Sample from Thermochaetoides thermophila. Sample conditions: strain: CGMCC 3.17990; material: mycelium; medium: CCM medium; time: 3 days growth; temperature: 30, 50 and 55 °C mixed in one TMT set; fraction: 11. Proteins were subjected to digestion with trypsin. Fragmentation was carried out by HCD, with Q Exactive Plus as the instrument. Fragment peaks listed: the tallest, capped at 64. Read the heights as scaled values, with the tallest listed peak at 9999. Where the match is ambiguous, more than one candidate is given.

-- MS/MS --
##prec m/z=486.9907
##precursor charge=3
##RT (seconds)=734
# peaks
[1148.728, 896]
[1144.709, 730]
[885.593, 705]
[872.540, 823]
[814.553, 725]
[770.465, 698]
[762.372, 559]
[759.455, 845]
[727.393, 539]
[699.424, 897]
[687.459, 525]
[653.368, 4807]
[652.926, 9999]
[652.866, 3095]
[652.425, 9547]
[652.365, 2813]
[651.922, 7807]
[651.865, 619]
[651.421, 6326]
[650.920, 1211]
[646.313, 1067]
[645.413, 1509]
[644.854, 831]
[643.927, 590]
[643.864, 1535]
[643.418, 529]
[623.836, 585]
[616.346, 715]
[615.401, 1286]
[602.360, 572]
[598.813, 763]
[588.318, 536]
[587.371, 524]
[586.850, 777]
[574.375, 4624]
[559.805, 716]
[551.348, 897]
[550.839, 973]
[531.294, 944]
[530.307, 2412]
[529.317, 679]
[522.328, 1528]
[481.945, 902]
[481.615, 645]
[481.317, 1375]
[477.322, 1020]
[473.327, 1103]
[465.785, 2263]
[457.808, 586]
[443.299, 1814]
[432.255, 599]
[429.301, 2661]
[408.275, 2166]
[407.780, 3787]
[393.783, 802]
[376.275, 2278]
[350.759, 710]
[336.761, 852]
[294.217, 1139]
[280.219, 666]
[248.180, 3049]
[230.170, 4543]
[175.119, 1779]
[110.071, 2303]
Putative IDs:
1. (+229.16)-K(+229.16)LNAPTK(+229.16) (prob. 99%)
Monoisotopic mass: 1457.9538 Da
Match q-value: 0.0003
Taxon: Chaetomium thermophilum
Neutral mass: 1457.950 Da
Residues whose order the peaks leave open: none
Peaks accounted for: 376.275 y1 | 477.322 y2 | 574.375 y3 | 645.413 y4 | 759.455 y5 | 872.540 y6 | 294.217 b1 2+ | 350.759 b2 2+ | 814.553 b3 | 407.780 b3 2+ | 885.593 b4 | 443.299 b4 2+ | 481.317 p-NH3 3+ | 230.170 tag ion